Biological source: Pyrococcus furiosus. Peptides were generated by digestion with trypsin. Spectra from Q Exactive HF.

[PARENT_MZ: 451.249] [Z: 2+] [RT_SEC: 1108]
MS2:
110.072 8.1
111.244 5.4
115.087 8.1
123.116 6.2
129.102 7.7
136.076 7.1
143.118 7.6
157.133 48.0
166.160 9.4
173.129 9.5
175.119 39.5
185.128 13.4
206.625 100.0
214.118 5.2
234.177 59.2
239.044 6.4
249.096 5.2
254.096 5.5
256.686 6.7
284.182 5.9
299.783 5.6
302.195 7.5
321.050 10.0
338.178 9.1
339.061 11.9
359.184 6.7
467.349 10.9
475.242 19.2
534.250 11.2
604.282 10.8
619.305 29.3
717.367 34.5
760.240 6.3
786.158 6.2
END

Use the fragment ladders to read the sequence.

The precursor's neutral mass is 900.483 Da, given m/z 451.249 and charge 2+.

From a start of water plus a proton (19.018), the y ions read from the C-terminal end:
y1 175.119: +156.101 = R
y2 338.178: +163.059 = Y
y3 475.242: +137.064 = H
y4 604.282: +129.040 = E
y5 717.367: +113.085 = L/I
How far from the last y ion to MH+? 184.12 = possibly A + L/I (order not shown)

What the steps support is <gap 184.12>LEHYR; they leave the rest open. Leu and Ile weigh the same, so both are written L.

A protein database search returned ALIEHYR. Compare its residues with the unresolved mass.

AL weighs 184.121, for the gap of 184.12.
Calculated mass 900.482 Da; observed 900.483 Da.

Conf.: 0.99
Explained peaks:
m/z 110.072: immonium H
m/z 136.076: immonium Y
m/z 157.133: a2
m/z 175.119: y1
m/z 185.128: b2
m/z 338.178: y2
m/z 359.184: y5^2
m/z 475.242: y3
m/z 604.282: y4
m/z 717.367: y5